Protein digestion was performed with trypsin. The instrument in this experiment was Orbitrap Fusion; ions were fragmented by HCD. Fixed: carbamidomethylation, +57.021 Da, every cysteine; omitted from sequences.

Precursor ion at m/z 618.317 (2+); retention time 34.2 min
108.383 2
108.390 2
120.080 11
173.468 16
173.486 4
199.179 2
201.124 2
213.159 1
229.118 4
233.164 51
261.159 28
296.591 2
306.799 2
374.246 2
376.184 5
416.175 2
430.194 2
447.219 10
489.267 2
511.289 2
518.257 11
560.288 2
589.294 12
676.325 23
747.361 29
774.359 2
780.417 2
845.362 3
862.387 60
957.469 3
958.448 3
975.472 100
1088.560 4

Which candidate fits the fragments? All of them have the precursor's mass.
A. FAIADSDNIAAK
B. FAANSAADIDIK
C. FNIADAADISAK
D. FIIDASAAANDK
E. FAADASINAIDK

Answer: D
b and y ion matches: 2 for A, 1 for B, 1 for C, 12 for D and 2 for E.

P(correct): 99%
What each peak is: {"y3+": 376.18, "y4+": 447.22, "y5+": 518.26, "y6+": 589.29, "y7+": 676.33, "y8+": 747.36, "y9+": 862.39, "y10+": 975.47, "y11+": 1088.56, "b2+": 261.16, "b3+": 374.25, "b4+": 489.27, "y4-NH3+": 430.19, "y9-NH3+": 845.36, "y10-NH3+": 958.45, "b10-NH3+": 957.47, "a2+": 233.16, "int ID-CO": 201.12, "int ID": 229.12, "immonium F": 120.08}